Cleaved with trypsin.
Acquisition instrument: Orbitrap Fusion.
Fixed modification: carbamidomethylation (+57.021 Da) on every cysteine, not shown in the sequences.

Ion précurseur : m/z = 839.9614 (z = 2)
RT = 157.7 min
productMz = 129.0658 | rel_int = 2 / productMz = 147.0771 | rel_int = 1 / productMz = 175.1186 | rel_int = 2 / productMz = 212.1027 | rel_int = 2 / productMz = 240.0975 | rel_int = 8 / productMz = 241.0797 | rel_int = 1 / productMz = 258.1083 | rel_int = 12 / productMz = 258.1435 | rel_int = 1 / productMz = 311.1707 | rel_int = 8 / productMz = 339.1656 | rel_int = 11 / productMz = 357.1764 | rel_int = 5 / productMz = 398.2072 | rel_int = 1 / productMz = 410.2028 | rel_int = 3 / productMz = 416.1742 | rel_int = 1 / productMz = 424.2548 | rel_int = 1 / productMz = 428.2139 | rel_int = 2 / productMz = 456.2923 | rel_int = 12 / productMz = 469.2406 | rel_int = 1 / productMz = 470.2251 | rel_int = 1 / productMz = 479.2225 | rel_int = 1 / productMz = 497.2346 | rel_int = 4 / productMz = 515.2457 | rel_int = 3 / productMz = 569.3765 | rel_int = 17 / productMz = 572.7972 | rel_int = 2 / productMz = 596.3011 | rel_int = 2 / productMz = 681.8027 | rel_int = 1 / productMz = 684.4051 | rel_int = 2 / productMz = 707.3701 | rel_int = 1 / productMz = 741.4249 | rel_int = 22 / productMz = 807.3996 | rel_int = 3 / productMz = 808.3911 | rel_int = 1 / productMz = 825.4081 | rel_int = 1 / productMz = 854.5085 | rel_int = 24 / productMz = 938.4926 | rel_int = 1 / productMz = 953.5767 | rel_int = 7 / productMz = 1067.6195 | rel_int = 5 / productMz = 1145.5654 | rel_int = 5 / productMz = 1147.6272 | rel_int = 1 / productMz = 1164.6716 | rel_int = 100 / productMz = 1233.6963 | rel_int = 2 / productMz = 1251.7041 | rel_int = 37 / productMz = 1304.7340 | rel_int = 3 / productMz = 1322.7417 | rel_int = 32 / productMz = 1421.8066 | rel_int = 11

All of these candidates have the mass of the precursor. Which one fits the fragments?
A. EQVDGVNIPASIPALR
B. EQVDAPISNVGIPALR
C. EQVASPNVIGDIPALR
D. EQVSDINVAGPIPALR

C, EQVASPNVIGDIPALR. The matched b and y ions number 7 for A, 7 for B, 18 for C and 7 for D.

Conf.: confident
Identified fragments:
175.1186	y(1)
456.2923	y(4)
569.3765	y(5)
684.4051	y(6)
741.4249	y(7)
854.5085	y(8)
953.5767	y(9)
1067.6195	y(10)
1164.6716	y(11)
1251.7041	y(12)
1322.7417	y(13)
1421.8066	y(14)
258.1083	b(2)
357.1764	b(3)
428.2139	b(4)
515.2457	b(5)
825.4081	b(8)
938.4926	b(9)
1233.6963	y(12)-H2O
1304.7340	y(13)-H2O
240.0975	b(2)-H2O
241.0797	b(2)-NH3
339.1656	b(3)-H2O
410.2028	b(4)-H2O
497.2346	b(5)-H2O
807.3996	b(8)-H2O
212.1027	internal PN
258.1435	internal VAS
311.1707	internal PNV
424.2548	internal PNVI
596.3011	internal PNVIGD